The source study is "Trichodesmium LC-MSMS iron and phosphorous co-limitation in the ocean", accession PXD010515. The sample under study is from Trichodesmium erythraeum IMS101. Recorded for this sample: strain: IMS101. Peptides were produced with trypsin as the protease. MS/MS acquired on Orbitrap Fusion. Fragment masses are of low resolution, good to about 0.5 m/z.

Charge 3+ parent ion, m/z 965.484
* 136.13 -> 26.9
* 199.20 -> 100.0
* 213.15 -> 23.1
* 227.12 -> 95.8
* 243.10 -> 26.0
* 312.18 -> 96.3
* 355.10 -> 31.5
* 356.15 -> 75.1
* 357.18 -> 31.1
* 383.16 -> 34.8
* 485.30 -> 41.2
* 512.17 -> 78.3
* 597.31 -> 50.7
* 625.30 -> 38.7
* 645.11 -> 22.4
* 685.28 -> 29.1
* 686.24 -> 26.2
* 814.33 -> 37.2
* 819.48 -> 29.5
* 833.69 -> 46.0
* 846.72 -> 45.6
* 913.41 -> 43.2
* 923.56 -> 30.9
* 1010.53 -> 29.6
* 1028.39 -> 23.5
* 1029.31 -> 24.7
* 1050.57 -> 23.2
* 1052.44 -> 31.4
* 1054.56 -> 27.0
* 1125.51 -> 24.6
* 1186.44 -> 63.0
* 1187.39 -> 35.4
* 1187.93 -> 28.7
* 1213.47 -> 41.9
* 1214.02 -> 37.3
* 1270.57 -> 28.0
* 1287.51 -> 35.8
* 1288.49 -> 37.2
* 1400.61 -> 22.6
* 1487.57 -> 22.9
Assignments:
199.20	a2
312.18	y2
227.12	b2
356.15	b3
1186.44	y11
913.41	y8
1213.47	y24^2+
814.33	y7
1287.51	y12
1187.39	y11 M+1
685.28	y6
1270.57	y25^2+ or y12-NH3
243.10	y4^2+
1028.39	y9
1487.57	y14
1400.61	y13
Proposed peptides:
* IIELPDGLEITGGVSITGTDVESNGDHR [90%]
Modifications: none
Chemical formula: C122H200N34O47
Explained intensity: 49%
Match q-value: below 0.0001
Organism: Trichodesmium erythraeum
Precursor neutral mass: 2893.430 Da
Stretches of unproven order: P5-V14, G18-T19, S23-N24, G25-D26, H27-R28